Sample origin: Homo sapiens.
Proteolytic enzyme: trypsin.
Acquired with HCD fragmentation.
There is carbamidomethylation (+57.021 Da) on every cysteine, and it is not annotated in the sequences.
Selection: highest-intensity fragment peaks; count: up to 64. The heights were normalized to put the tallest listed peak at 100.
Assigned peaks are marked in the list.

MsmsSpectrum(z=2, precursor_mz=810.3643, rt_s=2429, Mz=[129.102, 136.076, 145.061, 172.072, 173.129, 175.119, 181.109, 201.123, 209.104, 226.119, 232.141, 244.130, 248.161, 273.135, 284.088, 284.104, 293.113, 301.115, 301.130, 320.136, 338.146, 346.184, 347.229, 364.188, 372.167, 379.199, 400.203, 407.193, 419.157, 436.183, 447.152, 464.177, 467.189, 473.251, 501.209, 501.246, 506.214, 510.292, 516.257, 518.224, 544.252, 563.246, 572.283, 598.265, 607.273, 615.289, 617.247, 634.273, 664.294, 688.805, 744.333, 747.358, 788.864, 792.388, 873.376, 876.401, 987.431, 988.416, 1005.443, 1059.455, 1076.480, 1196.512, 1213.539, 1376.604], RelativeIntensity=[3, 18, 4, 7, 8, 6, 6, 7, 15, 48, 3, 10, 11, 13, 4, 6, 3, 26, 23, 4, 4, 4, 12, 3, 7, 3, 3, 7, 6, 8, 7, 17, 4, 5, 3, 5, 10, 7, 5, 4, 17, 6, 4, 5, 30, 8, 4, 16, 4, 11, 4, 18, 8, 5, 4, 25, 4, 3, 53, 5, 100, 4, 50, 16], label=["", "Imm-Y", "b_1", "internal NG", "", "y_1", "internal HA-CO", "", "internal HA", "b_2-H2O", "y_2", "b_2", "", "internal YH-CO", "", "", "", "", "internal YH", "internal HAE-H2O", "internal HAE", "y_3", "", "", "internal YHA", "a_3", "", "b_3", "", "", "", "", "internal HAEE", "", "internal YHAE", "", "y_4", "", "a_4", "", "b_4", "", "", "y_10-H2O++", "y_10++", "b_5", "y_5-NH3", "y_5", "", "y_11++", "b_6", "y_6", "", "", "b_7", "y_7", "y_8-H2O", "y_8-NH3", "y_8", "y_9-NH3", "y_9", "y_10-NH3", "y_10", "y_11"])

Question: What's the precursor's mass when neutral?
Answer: Using (m/z − 1.00728) × 2, the mass is 1618.714 Da.

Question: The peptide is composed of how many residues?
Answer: Peptide length = 13 residues.

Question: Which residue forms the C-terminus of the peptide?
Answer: The residue is arginine (R).

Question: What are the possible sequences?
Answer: (+43.01)-TVYHAEEIQCNGR
How sure: secure

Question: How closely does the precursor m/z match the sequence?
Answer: Theoretical m/z 810.3652; mass error -1.1 ppm.